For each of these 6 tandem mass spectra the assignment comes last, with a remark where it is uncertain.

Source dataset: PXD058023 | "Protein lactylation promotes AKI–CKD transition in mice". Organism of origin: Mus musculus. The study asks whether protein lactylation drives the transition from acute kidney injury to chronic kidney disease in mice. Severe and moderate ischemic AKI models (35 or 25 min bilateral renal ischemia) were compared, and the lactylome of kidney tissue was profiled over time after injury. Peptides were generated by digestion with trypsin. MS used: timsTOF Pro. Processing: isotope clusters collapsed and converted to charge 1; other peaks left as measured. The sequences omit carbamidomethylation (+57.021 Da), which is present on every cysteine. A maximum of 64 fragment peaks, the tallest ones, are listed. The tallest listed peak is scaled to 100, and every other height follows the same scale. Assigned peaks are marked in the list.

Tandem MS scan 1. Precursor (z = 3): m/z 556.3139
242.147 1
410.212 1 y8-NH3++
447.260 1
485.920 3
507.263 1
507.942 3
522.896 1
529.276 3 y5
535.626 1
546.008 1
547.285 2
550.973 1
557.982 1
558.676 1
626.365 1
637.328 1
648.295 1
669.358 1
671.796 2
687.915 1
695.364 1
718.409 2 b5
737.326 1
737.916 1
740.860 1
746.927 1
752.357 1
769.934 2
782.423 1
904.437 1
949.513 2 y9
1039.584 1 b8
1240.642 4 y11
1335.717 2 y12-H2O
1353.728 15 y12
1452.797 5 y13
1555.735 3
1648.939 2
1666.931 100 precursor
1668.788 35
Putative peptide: K(+86.04)VIQYLAHVASSHK, 40%; or other, 60%
Observed mass: 1665.920 Da

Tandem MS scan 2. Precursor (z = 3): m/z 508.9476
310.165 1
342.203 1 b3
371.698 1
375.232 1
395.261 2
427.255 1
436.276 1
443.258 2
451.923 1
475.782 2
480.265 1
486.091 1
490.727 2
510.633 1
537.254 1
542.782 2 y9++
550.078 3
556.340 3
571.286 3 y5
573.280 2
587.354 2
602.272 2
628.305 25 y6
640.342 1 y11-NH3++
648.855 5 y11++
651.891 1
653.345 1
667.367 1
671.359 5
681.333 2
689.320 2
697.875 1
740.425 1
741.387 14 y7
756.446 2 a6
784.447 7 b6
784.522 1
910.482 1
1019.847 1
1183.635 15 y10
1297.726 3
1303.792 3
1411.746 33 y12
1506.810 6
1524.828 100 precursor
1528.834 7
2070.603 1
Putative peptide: LDLVEK(+86.04)IGDTHAK, 90%
Formula: C67H113N17O23; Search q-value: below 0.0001; Observed mass: 1523.821 Da

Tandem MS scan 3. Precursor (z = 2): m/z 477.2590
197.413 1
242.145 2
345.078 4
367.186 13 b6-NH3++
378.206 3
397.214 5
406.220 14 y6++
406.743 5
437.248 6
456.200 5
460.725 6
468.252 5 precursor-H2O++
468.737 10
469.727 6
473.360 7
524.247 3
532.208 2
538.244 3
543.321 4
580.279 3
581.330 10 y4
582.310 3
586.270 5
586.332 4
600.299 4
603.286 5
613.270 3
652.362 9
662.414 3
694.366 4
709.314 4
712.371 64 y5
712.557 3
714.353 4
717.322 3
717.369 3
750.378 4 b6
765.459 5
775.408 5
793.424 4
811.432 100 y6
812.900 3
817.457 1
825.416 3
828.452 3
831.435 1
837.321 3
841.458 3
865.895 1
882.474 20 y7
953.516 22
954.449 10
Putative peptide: AAVMK(+86.04)YGK, 45%; or AAVMKYGK(+86.04), 40%; or other, 15%
Observed mass: 952.503 Da

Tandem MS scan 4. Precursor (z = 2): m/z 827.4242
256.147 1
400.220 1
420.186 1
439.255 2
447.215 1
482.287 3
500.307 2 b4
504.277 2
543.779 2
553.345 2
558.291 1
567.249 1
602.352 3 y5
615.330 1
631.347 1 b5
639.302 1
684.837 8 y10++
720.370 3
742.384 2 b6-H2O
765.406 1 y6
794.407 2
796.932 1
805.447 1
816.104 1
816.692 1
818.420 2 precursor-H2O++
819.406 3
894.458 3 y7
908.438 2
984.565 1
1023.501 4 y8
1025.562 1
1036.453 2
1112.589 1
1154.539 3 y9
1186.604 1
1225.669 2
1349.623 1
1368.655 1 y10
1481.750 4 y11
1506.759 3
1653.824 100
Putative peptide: ATIK(+86.04)MEEYNDLLK, 90%
Formula: C73H120N16O25S; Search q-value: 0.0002; Observed mass: 1652.834 Da

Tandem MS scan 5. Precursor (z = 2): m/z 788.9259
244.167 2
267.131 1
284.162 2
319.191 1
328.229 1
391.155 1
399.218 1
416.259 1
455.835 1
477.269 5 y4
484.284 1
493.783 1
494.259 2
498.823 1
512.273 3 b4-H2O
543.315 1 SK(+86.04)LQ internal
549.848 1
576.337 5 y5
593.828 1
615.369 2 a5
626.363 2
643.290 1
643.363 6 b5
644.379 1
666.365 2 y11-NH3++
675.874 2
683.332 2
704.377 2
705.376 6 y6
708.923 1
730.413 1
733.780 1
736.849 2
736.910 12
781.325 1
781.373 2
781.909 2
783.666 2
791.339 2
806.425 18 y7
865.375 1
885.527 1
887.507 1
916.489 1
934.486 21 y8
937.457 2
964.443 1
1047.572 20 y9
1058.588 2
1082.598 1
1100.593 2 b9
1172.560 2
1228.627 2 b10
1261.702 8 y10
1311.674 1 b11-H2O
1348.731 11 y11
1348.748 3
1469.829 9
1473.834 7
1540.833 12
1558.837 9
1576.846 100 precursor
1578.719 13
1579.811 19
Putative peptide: EVSK(+86.04)LQTEVQTTK, 90%
Formula: C67H117N17O26; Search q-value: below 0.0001; Observed mass: 1575.837 Da

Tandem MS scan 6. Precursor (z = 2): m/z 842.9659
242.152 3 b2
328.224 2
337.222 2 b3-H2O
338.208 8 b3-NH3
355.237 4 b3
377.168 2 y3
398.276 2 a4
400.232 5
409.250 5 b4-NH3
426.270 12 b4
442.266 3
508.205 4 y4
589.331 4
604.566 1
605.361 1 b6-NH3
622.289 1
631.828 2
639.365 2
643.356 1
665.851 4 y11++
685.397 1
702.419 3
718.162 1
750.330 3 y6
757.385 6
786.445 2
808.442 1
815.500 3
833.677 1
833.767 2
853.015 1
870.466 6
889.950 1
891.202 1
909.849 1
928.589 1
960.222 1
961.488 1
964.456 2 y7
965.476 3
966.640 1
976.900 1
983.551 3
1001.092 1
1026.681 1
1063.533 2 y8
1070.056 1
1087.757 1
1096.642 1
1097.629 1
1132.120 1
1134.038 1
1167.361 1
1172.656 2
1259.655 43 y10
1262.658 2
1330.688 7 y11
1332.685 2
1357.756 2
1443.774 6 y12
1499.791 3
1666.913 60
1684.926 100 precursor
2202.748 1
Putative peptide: QILAPVVK(+86.04)EIMDDK, 90%
Formula: C75H129N17O24S; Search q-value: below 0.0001; Observed mass: 1683.917 Da